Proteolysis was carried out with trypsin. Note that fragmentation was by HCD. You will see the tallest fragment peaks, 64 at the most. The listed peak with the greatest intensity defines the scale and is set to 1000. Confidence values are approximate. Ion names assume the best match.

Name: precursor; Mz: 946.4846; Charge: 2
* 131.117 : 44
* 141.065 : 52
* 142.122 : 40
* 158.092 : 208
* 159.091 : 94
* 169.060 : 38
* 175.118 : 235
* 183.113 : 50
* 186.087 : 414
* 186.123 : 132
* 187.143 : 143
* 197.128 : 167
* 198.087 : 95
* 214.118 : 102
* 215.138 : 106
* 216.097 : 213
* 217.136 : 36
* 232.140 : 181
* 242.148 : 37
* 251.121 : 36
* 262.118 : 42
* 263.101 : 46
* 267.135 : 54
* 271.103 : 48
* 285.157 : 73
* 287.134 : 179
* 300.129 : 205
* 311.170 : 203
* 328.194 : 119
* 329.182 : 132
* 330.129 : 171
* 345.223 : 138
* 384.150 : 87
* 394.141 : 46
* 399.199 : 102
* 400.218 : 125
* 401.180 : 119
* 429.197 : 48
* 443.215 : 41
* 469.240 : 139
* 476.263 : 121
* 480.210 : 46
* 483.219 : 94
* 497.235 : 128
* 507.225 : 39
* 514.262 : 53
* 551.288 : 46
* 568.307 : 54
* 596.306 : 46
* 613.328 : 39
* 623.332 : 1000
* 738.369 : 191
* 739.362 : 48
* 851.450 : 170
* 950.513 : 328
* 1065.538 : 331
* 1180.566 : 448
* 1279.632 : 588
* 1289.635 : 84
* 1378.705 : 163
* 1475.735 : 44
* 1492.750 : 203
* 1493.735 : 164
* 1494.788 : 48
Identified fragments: 158.092 (y1-NH3) | 175.118 (y1) | 186.087 (NA internal) | 186.123 (NV-CO internal) | 187.143 (a2) | 197.128 (b2-H2O) | 198.087 (TN-H2O internal) | 214.118 (NV internal) | 215.138 (b2) | 216.097 (TN internal) | 232.140 (y2) | 263.101 (DF internal) | 285.157 (ANV internal) | 287.134 (TNA internal) | 300.129 (NAN internal) | 311.170 (b3-H2O) | 328.194 (y3-NH3) | 329.182 (b3) | 330.129 (VDD internal) | 345.223 (y3) | 394.141 (DFM internal) | 399.199 (NANV internal) | 400.218 (b4) | 401.180 (TNAN internal) | 429.197 (VVDD internal) | 443.215 (DDVI internal) | 476.263 (y4) | 497.235 (b5-NH3) | 507.225 (IDFM internal) | 514.262 (b5) | 596.306 (b6-NH3) | 613.328 (b6) | 623.332 (y5) | 851.450 (y7) | 950.513 (y8) | 1065.538 (y9) | 1180.566 (y10) | 1279.632 (y11) | 1378.705 (y12) | 1492.750 (y13)
Top hit: LTNANVVDDVIDFMLGR
Posterior probability: 0.99
Could also be: none found
Modifications: none | Elemental formula: C82H134N22O27S | Bonds covered: 14 of 16 | Observed mass: 1890.955 Da | Order taken from the database: L1-T2, I11-D12